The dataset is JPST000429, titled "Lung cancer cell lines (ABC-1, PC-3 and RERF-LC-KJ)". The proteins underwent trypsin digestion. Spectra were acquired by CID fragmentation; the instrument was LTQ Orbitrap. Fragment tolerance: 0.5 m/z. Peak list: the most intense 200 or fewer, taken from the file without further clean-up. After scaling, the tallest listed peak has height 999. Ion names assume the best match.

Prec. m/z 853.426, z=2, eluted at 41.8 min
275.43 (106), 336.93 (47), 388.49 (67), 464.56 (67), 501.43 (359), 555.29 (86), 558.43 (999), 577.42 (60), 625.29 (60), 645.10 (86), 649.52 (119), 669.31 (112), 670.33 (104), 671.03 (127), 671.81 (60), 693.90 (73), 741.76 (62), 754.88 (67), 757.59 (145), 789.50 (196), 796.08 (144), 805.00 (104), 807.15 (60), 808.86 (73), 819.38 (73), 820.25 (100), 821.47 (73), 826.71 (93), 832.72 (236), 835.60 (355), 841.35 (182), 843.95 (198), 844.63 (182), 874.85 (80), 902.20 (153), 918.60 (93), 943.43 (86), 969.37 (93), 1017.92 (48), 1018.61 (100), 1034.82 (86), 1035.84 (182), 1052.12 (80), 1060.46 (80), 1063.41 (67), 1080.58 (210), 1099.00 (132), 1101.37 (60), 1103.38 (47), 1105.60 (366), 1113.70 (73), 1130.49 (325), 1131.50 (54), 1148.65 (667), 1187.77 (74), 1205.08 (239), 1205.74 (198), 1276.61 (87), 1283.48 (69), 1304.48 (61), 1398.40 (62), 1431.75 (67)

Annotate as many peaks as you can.
- y2, 275.43
- y4, 501.43
- y5, 558.43
- y10, 1105.60
- b8, 789.50
- b10, 1035.84
- b11, 1148.65
- b12, 1205.74
- b14, 1431.75
- b9-H2O, 918.60
- b11-H2O, 1130.49
- y9 or b10-NH3, 1018.61
- p-H2O++, 844.63
- b11-H2O isotope, 1131.50

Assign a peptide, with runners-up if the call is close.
{"NSATQVSTM(+15.99)VLGPEQK": 0.99}

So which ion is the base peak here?
Peak m/z 558.43 -> y5: the last 5 residues (GPEQK), charge 1+.

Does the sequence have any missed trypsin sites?
None.

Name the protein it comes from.
Isoform 3 of Natural resistance-associated macrophage protein 2 (SLC11A2, P49281-3), residues 22 to 37.

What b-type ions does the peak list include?
b8, b10, b11, b12 and b14.